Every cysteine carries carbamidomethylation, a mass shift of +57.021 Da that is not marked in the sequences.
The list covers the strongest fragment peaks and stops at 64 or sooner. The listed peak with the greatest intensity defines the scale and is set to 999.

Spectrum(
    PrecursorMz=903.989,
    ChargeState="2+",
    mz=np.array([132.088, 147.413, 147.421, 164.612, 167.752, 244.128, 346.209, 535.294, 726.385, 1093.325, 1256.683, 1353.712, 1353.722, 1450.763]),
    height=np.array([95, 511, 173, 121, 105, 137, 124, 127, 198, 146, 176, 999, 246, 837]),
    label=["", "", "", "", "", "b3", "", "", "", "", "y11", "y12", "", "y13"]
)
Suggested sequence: SGVLPPPQLLSAQNETR (highly likely, 90%)
Modified residues: none
Theoretical neutral mass: 1805.9636 Da
Bonds covered: 4 of 16
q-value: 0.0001
Neutral mass: 1805.963 Da
Residues whose order the peaks leave open: S1-V3, P7-R17

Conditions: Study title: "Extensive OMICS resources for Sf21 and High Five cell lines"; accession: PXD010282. Species listed for the study: Spodoptera frugiperda and Trichoplusia ni. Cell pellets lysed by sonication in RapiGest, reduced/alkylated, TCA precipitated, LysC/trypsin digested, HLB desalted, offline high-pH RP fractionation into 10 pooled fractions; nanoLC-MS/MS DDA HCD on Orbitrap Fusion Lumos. Recorded for this sample: strain: High Five; material: cells; extract: tryptic peptides, high pH reversed-phase prefractionated; method: MaxQuant Andromeda peak list, HCD FTMS. Digestion: trypsin. Peaks come from MaxQuant's processed lists, in which most multiply charged fragments are given as 1+.